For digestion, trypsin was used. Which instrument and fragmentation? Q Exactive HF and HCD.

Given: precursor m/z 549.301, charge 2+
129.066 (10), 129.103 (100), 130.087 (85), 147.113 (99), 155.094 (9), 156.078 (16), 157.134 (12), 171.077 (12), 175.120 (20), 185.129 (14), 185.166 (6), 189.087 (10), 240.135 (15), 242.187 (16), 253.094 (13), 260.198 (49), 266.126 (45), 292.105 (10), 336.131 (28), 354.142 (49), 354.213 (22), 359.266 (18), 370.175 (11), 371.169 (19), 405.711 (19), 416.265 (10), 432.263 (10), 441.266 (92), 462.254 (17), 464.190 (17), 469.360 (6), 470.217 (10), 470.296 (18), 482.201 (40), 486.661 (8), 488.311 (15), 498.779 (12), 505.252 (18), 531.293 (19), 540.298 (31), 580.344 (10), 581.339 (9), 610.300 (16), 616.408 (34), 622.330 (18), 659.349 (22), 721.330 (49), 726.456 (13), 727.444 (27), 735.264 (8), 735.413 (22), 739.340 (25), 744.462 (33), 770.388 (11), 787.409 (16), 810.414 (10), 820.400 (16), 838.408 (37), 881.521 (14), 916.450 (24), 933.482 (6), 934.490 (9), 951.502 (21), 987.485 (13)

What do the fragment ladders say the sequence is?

Precursor (2+) at m/z 549.301: neutral mass 1096.587 Da.

y-ion ladder, read starting at the C-terminus, from H2O plus a proton (19.018):
y1 147.113: +128.095 = K
y2 260.198: +113.085 = L/I
y3 359.266: +99.068 = V
y4 488.311: +129.045 = E
y5 616.408: +128.097 = K
y6 744.462: +128.054 = Q
y7 881.521: +137.059 = H
From the end of the y ladder to the whole peptide (MH+): 216.07 = a mass that would fit C + L/I, or D + T, or E + S

From a start of one proton (1.007), the b ions read from the N-terminal end:
b ion 354.142: +353.135 = residues not identified by this step
b ion 482.201: +128.059 = Q
b ion 610.300: +128.099 = K
b ion 739.340: +129.040 = E
b ion 838.408: +99.068 = V
b ion 951.502: +113.094 = L/I
Interval from the last b ion to the full peptide (MH+ less H2O): 128.08 = K

These steps get as far as <gap 216.07>HQKEVLK, leaving the gaps open. L is written for L/I.

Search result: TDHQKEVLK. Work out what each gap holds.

216.07 = TD (calculated 216.075)
Whole peptide: calculated 1096.588 Da, measured 1096.587.

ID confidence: 0.99
Fragment matches:
147.113 → y1
260.198 → y2
359.266 → y3
488.311 → y4
616.408 → y5
744.462 → y6
881.521 → y7
441.266 → y7++
498.779 → y8++
354.142 → b3
482.201 → b4
610.300 → b5
739.340 → b6
370.175 → b6++
838.408 → b7
951.502 → b8
129.103 → y1-H2O
130.087 → y1-NH3
242.187 → y2-H2O
470.296 → y4-H2O
726.456 → y6-H2O
727.444 → y6-NH3
432.263 → y7-H2O++
336.131 → b3-H2O
464.190 → b4-H2O
721.330 → b6-H2O
820.400 → b7-H2O
933.482 → b8-H2O
189.087 → a2
810.414 → a7
540.298 → parent-H2O++
253.094 → int(DH)
266.126 → int(HQ)